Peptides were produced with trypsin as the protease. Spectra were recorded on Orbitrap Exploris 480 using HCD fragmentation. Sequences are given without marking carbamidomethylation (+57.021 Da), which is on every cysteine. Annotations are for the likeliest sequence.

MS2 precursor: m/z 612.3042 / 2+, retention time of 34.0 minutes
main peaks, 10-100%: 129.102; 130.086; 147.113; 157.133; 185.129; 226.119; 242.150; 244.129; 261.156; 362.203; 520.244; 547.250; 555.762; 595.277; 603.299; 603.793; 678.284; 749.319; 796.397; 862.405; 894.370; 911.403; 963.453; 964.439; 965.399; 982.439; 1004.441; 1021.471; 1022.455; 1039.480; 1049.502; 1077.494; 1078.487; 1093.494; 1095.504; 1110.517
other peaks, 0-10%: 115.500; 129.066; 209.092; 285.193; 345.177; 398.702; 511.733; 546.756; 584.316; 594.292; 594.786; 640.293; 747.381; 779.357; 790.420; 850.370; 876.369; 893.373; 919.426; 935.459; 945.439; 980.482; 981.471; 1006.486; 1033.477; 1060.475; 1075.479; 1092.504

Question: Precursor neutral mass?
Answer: Take the m/z, subtract 1.00728, multiply what remains by 2, and you get 1222.594 Da.

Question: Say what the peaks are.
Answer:
m/z 129.066: internal AG
m/z 129.102: y1-H2O
m/z 130.086: y1-NH3
m/z 147.113: y1
m/z 157.133: a2
m/z 185.129: b2
m/z 242.150: b3
m/z 244.129: y2-NH3
m/z 261.156: y2
m/z 345.177: y3-NH3
m/z 362.203: y3
m/z 398.702: y6++
m/z 511.733: y9-NH3++
m/z 520.244: y9++
m/z 546.756: y10-H2O++
m/z 547.250: y10-NH3++
m/z 555.762: y10++
m/z 584.316: b6
m/z 603.299: parent-H2O++
m/z 603.793: parent-NH3++
m/z 640.293: y5
m/z 747.381: b7
m/z 796.397: y6
m/z 862.405: b8
m/z 935.459: a9
m/z 945.439: b9-H2O
m/z 963.453: b9
m/z 1021.471: y9-H2O
m/z 1022.455: y9-NH3
m/z 1039.480: y9
m/z 1049.502: a10
m/z 1060.475: b10-NH3
m/z 1077.494: b10
m/z 1092.504: y10-H2O
m/z 1093.494: y10-NH3
m/z 1110.517: y10

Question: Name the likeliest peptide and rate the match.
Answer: {"LAGADRYDTNK": "99%"}

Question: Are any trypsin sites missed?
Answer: 1, after R6.